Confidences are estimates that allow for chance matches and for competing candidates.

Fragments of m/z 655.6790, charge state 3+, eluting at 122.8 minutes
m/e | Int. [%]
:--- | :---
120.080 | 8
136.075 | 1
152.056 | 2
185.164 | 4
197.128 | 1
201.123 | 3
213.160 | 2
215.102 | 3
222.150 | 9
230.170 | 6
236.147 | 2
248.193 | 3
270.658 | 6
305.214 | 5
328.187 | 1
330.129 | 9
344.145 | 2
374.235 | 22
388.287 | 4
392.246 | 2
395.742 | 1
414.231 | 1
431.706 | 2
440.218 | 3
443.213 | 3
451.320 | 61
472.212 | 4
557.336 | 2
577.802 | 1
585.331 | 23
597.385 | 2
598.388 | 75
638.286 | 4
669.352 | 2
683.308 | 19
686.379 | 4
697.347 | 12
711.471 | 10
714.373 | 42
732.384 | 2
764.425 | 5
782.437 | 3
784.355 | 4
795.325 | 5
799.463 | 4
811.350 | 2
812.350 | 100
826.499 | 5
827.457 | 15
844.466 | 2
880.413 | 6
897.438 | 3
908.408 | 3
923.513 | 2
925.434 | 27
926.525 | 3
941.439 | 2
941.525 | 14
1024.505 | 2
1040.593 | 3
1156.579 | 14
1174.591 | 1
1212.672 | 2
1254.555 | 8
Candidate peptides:
- (+304.21)-S(+79.97)PNELVDDLFK(+304.21) (prob. 99%)
PTMs: a TMTpro tag on the N-terminus, phosphorylation on S1 and a TMTpro tag on K11 | Precursor mass error: -0.1 ppm | Share of listed intensity explained: 80% | Bonds covered: 9 of 10 | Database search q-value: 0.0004 | Stretches of unproven order: P2-N3
What each peak is: 120.08 [immonium F] | 185.16 [int LV-CO] | 213.16 [int LV] | 215.10 [int VD] | 305.21 [whole tag] | 328.19 [int LVD] | 330.13 [int VDD] | 344.15 [int DDL] | 443.21 [int LVDD] | 451.32 [y1] | 472.21 [b1] | 585.33 [b3-H3PO4] | 598.39 [y2] | 683.31 [b3] | 711.47 [y3] | 714.37 [b4-H3PO4] | 784.36 [a4] | 795.33 [b4-NH3] | 812.35 [b4] | 826.50 [y4] | 827.46 [b5-H3PO4] | 897.44 [a5] | 908.41 [b5-NH3] | 923.51 [y5-H2O] | 925.43 [b5] | 926.53 [b6-H3PO4] | 941.53 [y5] | 1024.51 [b6] | 1040.59 [y6] | 1156.58 [b8-H3PO4] | 1254.56 [b8]

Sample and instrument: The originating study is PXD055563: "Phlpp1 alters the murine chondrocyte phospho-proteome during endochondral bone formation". Sampled organism(s): Mus musculus. The sample: material: chondrocytes; extract: phosphopeptide enriched (Fe-NTA); fraction: 07. Protein cleavage by trypsin. The instrument used was Orbitrap Fusion Lumos.